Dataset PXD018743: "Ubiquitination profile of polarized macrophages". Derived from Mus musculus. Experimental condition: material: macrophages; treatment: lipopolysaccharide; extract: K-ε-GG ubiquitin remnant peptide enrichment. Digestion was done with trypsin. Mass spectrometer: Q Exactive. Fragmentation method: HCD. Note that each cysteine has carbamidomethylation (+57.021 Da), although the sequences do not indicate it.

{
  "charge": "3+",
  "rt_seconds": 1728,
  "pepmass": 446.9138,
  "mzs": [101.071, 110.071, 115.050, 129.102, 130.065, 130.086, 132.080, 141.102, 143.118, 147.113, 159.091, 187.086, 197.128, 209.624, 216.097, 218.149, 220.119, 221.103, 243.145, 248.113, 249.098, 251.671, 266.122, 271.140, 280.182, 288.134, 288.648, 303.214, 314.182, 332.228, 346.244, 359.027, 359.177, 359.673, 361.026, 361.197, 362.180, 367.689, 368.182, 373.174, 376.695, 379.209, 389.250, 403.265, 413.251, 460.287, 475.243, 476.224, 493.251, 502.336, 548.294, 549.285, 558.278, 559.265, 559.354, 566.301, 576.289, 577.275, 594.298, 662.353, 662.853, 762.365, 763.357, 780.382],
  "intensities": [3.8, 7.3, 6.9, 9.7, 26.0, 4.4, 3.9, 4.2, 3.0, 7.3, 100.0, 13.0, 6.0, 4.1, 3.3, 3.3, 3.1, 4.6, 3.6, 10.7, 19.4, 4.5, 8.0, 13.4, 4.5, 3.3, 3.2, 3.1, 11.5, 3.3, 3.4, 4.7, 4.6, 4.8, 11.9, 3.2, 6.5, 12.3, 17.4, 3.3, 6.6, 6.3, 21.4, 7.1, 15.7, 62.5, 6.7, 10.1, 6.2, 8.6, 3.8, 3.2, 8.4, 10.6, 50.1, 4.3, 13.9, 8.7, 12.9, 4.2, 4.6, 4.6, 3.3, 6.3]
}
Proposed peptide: QHINTWVAK[+114.0429]K
Probability correct: 99%
Monoisotopic mass: 1337.7204 Da
Backbone bonds with an ion: 8 of 9
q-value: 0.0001
Residues the ladder does not order: Q1-H2
Fragment matches: 101.071 = a(1); 110.071 = immonium H; 129.102 = y(1)-H2O; 130.086 = y(1)-NH3; 147.113 = y(1); 159.091 = immonium W; 216.097 = int(NT); 248.113 = b(2)-H2O; 249.098 = b(2)-NH3; 266.122 = b(2); 280.182 = y(4)++; 288.134 = int(TW); 288.648 = b(5)-H2O++; 314.182 = int(AK[+114.0429]); 361.197 = b(3)-H2O; 362.180 = b(3)-NH3; 379.209 = b(3); 389.250 = y(2); 413.251 = int(VAK[+114.0429]); 460.287 = y(3); 475.243 = b(4)-H2O; 476.224 = b(4)-NH3; 493.251 = b(4); 559.354 = y(4); 566.301 = a(5); 576.289 = b(5)-H2O; 577.275 = b(5)-NH3; 594.298 = b(5); 762.365 = b(6)-H2O; 763.357 = b(6)-NH3; 780.382 = b(6)